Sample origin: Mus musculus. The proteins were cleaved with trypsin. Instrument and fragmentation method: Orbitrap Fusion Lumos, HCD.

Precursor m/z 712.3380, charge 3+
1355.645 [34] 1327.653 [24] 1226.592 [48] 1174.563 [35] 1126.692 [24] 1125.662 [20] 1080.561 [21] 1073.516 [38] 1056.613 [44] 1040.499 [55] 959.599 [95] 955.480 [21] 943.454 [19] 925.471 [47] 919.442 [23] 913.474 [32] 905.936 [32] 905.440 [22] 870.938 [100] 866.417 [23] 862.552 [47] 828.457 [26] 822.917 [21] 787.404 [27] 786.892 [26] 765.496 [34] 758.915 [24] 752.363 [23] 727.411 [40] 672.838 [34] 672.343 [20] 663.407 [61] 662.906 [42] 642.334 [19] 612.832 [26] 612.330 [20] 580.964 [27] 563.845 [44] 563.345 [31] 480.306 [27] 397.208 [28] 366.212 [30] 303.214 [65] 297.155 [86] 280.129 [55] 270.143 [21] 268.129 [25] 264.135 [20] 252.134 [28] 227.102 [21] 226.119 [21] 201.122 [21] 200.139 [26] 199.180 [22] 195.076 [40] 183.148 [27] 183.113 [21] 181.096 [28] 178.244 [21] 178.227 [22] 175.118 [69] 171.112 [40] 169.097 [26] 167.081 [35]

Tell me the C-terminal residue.
It is arginine (R).

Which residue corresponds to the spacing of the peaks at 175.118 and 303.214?
Gap of 128.096 observed, consistent with residue mass 128.095 for lysine (K).

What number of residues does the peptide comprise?
It contains 19 residues.

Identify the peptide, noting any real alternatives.
S(ph)LNPALDGLTC(cam)GLTSHDKR (99%)

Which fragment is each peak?
y1 = 175.118; b2-H3PO4 = 183.113; b3-H3PO4 = 297.155; y2 = 303.214; int. PALD = 397.208; y16+++ = 580.964; y5 = 642.334; y12++ = 672.838; y14++ = 786.892; y16++ = 870.938; y17-NH3++ = 919.442; y9 = 1073.516; y10 = 1174.563; y12-NH3 = 1327.653